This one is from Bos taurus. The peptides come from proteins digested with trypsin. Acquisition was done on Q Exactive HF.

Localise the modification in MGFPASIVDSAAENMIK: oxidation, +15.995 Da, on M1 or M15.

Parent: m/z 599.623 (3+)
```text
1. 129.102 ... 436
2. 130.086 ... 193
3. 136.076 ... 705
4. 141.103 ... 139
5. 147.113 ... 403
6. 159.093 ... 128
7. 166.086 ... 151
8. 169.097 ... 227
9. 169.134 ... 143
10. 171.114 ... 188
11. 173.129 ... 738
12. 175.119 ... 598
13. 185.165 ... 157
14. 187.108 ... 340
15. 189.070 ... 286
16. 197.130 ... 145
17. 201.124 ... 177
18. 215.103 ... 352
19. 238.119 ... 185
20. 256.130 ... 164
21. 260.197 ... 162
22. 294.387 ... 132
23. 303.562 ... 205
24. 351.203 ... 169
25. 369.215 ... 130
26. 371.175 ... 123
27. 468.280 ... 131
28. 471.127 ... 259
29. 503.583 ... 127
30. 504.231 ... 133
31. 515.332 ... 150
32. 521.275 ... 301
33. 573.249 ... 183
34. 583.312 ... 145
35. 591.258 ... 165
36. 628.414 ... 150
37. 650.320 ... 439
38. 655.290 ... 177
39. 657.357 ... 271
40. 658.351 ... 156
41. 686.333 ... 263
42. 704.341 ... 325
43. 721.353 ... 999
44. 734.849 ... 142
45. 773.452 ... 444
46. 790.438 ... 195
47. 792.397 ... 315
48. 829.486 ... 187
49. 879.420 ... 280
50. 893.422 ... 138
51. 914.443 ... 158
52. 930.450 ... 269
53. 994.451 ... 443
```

y5 at 650.320, y6 at 721.353 and y9 at 994.451 can be matched with the modification on M15, but not with it on M1. The site is M15, that is, MGFPASIVDSAAENM[+15.9949]IK.

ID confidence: 0.99
Labelled peaks:
- 129.102: y1-H2O
- 130.086: y1-NH3
- 147.113: y1
- 189.070: b2
- 238.119: int. PAS-H2O
- 256.130: int. PAS
- 260.197: y2
- 369.215: int. PASI
- 468.280: int. PASIV
- 504.231: b5
- 521.275: y4
- 573.249: b6-H2O
- 583.312: int. PASIVD
- 591.258: b6
- 650.320: y5
- 657.357: y6-CH4SO
- 686.333: b7-H2O
- 704.341: b7
- 721.353: y6
- 792.397: y7
- 879.420: y8
- 930.450: y9-CH4SO
- 994.451: y9